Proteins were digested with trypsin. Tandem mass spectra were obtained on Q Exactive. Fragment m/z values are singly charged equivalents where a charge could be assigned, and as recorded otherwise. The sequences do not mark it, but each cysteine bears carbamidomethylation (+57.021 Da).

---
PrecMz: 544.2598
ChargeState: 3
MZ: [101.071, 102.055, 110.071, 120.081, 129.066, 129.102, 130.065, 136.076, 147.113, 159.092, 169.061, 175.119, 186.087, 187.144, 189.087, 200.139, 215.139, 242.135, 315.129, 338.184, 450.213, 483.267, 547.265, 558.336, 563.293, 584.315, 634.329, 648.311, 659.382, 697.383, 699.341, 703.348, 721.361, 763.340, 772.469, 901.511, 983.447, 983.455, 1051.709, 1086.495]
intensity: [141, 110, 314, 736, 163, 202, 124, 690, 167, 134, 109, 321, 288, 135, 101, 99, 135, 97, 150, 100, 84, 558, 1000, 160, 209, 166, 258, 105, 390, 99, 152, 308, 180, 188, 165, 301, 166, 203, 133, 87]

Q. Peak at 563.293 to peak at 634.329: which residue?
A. The spacing comes out at 71.036. That corresponds to alanine (A), residue mass 71.037.

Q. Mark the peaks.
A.
101.071: Imm-Q
110.071: Imm-H
120.081: Imm-F
129.066: int GA
175.119: y1
338.184: int SLH
450.213: y3
483.267: y4-CH4SO
547.265: y4
563.293: b6
584.315: y5-CH4SO
634.329: b7
648.311: y5
699.341: y6-CH4SO
703.348: b8-H2O
721.361: b8
763.340: y6
983.455: b10

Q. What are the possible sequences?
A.
#1 PSLHGAASFDTPQM(ox)R, probability 95%

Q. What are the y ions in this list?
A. y1, y3, y4, y5 and y6.